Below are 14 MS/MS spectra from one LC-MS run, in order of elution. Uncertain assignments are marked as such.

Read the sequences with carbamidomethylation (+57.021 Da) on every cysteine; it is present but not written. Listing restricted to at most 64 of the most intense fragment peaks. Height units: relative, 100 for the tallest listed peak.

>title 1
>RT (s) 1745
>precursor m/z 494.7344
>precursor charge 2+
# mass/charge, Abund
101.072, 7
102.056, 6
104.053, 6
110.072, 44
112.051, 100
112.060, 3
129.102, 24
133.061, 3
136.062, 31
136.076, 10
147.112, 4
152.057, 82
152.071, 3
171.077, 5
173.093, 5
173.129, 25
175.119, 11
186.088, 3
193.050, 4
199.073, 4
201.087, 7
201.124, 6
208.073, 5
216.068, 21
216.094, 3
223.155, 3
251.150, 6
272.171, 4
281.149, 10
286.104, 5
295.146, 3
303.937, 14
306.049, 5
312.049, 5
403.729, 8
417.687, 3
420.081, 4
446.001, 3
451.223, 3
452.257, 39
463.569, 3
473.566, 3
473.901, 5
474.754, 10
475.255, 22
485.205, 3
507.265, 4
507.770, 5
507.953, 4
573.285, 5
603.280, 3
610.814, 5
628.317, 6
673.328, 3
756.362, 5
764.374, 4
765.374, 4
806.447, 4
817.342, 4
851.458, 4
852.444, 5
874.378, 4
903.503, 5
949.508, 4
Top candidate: unknown

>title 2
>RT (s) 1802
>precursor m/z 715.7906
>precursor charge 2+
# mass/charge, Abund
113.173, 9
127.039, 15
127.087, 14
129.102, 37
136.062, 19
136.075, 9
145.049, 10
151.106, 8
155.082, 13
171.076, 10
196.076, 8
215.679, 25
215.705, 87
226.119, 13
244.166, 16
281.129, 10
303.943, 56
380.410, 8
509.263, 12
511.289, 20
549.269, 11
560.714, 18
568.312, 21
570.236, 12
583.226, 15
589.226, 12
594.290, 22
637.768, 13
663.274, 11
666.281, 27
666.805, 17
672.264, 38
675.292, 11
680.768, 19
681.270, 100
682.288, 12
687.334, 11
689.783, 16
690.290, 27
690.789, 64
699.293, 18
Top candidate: none found

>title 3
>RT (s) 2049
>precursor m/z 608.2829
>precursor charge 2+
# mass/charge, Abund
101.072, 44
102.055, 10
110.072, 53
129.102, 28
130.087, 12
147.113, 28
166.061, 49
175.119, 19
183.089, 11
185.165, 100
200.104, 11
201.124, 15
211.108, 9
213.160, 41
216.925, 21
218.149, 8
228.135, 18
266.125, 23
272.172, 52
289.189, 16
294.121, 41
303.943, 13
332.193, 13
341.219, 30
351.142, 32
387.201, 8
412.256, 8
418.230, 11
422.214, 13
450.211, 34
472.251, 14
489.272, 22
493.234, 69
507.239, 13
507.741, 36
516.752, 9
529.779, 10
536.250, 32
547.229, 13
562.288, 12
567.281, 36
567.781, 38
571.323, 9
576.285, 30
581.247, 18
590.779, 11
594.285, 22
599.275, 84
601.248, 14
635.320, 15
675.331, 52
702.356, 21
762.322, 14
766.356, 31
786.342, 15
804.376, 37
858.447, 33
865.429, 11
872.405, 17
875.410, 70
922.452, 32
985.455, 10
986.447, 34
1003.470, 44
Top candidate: none found
Seems to contain ions of: IVQAEGEAEAAK (2+), giving y1 = 147.11, b2 = 213.16, y2 = 218.15, y3 = 289.19, b3 = 341.22, b4 = 412.26, y4 = 418.23, y7 = 675.33, y8 = 804.38, y9 = 875.41, y10 = 1003.47

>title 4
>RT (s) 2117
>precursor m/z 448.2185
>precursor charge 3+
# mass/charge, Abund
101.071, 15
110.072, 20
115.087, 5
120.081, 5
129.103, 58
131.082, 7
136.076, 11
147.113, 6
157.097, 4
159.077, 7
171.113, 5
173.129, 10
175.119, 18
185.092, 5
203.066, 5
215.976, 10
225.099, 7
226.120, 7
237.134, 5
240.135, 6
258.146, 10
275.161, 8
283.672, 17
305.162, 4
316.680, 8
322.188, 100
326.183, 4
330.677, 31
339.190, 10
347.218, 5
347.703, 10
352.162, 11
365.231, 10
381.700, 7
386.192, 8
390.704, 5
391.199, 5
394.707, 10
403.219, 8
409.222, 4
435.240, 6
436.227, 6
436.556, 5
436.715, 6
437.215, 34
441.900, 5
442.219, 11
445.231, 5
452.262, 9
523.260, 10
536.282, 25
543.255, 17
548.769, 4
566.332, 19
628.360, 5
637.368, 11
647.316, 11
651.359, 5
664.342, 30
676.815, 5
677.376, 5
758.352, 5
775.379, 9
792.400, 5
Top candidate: none found
Seems to contain ions of: KVHSPQQVDFR (3+), giving y1 = 175.12, y2 = 322.19, b3 = 365.23, y3 = 437.22, b4 = 452.26, y4 = 536.28, y5 = 664.34, b6 = 677.38, y6 = 792.40

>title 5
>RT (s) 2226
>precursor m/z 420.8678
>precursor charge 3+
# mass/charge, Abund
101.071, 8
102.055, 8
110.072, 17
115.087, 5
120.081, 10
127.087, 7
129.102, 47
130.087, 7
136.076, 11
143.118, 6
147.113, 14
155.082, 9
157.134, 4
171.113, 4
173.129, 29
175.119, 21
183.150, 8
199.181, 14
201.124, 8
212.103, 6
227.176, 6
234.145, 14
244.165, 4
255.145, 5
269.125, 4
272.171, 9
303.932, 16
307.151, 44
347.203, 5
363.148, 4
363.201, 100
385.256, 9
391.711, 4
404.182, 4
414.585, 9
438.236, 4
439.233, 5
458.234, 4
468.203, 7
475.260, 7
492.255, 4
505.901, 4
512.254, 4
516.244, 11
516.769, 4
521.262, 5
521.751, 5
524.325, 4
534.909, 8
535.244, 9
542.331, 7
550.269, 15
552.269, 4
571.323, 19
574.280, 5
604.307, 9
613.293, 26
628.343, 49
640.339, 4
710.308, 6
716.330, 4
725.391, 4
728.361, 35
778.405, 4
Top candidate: TGICIHETDSK, probability 0.55
Fragment annotation: y1 = 147.11, y2 = 234.15, y6 = 716.33, y1-H2O = 129.10, y1-NH3 = 130.09, a3 = 244.17, imm. E = 102.06, imm. H = 110.07
Likely co-fragmented peptide: KVVQSLEQTAR (3+), giving y1 = 175.12, y3 = 347.20, y4 = 475.26, b5 = 542.33, y5 = 604.31

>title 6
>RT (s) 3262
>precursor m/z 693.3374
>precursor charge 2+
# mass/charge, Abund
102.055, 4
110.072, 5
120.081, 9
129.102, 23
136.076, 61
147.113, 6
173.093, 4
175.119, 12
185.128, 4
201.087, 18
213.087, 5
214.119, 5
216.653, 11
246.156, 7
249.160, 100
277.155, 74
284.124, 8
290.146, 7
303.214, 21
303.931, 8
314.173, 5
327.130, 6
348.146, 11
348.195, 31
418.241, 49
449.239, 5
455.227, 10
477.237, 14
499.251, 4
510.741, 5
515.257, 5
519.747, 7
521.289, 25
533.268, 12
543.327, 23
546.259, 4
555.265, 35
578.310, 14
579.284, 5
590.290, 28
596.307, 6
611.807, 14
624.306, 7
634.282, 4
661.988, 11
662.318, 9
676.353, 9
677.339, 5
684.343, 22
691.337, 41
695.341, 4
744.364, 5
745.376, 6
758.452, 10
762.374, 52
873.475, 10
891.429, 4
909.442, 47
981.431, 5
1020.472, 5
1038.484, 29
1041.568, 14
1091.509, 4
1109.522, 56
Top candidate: AEGSPPEKEASGAR, probability 0.40
Fragment annotation: y1 = 175.12, y2 = 246.16, y6 = 590.29, b2 = 201.09, b4-H2O = 327.13, a2 = 173.09, p-H2O++ = 684.34, imm. E = 102.06

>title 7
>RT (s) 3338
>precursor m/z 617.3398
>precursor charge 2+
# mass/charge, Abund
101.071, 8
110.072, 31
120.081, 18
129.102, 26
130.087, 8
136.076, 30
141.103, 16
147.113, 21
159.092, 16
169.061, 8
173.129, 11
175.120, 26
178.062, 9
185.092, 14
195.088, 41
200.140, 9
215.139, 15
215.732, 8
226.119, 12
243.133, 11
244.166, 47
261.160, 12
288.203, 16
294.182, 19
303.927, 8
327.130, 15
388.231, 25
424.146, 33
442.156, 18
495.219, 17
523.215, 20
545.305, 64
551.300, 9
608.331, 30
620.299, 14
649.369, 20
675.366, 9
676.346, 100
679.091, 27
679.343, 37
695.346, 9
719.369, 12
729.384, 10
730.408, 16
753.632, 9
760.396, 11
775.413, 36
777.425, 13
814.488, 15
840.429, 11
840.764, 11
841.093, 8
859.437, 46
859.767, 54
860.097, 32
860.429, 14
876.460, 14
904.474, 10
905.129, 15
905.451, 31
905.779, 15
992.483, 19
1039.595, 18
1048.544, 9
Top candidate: unassigned

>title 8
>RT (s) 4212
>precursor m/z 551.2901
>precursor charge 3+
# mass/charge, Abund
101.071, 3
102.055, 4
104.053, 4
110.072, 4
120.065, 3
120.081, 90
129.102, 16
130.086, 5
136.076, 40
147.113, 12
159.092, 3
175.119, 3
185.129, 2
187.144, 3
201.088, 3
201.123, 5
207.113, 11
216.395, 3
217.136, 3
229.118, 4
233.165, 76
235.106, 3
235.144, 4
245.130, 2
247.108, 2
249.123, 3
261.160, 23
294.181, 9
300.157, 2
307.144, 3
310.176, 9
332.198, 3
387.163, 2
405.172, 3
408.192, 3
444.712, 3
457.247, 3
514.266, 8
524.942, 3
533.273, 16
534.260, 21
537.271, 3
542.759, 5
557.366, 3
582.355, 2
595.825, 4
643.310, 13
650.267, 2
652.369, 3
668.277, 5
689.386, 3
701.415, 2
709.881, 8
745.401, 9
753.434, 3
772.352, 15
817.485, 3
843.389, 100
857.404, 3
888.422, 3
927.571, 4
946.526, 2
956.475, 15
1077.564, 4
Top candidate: unidentified

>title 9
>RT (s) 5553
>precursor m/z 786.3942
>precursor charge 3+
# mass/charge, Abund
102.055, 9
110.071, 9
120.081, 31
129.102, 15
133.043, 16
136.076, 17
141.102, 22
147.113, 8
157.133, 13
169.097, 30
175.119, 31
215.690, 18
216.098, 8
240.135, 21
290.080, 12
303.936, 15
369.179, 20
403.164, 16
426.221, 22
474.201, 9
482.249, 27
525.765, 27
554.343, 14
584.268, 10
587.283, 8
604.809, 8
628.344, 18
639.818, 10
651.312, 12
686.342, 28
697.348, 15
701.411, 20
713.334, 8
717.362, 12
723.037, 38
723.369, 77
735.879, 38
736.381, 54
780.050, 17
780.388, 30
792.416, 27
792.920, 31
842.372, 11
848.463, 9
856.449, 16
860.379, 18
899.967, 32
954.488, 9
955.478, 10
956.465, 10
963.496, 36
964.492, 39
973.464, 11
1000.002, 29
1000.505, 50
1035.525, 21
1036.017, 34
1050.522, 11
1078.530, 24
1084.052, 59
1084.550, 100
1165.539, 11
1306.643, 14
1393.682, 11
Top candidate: unidentified

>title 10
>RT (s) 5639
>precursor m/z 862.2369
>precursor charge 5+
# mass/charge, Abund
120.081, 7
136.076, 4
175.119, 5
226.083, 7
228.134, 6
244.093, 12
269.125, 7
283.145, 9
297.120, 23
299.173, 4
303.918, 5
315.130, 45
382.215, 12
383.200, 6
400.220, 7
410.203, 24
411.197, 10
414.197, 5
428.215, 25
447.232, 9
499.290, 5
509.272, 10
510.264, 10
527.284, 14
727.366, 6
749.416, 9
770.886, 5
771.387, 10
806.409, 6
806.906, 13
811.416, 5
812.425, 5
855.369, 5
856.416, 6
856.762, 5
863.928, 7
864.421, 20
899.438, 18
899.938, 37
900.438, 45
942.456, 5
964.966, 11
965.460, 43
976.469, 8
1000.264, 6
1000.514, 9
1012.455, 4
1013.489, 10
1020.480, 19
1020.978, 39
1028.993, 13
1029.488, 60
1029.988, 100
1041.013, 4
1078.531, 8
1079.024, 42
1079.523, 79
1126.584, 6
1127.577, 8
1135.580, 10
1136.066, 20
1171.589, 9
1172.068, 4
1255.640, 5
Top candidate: no confident match

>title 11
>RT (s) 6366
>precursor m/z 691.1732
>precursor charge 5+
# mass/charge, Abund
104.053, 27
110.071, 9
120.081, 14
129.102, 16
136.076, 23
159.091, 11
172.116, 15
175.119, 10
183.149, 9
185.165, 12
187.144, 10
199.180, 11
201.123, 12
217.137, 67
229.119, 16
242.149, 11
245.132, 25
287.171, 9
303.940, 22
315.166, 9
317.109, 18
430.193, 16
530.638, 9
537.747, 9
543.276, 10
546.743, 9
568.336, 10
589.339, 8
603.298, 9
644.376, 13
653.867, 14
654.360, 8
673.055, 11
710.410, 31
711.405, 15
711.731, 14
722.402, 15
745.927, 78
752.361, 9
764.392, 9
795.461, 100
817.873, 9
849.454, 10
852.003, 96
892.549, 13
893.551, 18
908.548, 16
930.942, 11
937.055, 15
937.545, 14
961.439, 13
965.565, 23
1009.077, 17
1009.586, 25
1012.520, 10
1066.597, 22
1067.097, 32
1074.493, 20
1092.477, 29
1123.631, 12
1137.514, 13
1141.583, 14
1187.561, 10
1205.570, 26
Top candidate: none found

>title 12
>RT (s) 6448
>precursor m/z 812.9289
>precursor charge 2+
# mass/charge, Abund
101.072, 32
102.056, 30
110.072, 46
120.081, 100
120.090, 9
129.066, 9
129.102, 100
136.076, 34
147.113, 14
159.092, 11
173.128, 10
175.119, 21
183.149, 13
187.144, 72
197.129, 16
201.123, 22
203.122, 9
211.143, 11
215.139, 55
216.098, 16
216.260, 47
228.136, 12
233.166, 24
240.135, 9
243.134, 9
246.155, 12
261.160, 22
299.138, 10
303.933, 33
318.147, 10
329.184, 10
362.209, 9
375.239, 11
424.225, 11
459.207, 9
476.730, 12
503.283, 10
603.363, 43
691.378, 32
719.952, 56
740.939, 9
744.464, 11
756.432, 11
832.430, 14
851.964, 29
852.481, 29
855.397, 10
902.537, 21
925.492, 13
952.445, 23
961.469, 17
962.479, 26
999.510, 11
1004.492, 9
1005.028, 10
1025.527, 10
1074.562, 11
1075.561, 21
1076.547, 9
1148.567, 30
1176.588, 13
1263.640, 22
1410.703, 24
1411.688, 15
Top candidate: TIFSTLENDPLFAR as its M+1 isotope, probability 0.90
Mods: none
Fragment annotation: y1 = 175.12, y2 = 246.16, y5 = 603.36, y7 = 832.43, y8 = 961.47, y9 = 1074.56, b2 = 215.14, b3 = 362.21, b2-H2O = 197.13, a2 = 187.14, imm. E = 102.06, imm. F = 120.08, y8 13C = 962.48, y9 13C = 1075.56

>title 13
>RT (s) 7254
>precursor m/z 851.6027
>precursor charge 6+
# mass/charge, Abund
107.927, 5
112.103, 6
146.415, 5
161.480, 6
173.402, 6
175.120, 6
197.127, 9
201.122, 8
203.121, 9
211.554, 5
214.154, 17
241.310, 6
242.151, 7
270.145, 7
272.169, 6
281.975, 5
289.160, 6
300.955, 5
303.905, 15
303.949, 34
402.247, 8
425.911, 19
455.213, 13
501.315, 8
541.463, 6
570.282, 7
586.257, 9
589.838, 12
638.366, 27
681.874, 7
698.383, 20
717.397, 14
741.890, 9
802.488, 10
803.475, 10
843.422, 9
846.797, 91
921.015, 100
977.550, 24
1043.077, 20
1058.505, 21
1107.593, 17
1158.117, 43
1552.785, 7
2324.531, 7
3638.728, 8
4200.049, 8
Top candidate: no confident match

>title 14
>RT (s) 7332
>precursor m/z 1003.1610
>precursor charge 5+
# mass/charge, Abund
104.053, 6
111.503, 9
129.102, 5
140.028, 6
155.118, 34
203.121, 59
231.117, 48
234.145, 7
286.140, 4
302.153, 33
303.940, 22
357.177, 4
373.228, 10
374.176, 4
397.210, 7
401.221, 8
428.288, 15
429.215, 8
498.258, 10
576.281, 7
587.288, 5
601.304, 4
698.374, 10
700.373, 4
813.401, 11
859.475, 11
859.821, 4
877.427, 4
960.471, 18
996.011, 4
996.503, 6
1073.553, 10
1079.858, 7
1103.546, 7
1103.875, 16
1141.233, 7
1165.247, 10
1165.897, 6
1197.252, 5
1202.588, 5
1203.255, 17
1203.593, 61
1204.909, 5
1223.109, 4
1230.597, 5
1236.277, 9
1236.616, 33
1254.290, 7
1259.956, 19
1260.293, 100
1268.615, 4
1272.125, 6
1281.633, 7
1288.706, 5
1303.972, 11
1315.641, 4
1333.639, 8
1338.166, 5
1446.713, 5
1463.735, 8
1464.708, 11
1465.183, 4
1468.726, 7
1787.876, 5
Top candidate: unknown

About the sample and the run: Biological source: Mus musculus. The sample: genotype: wild type; health: healthy. Digestion protease: trypsin. The peptide ions were fragmented by HCD; the mass spectrometer was Q Exactive HF-X.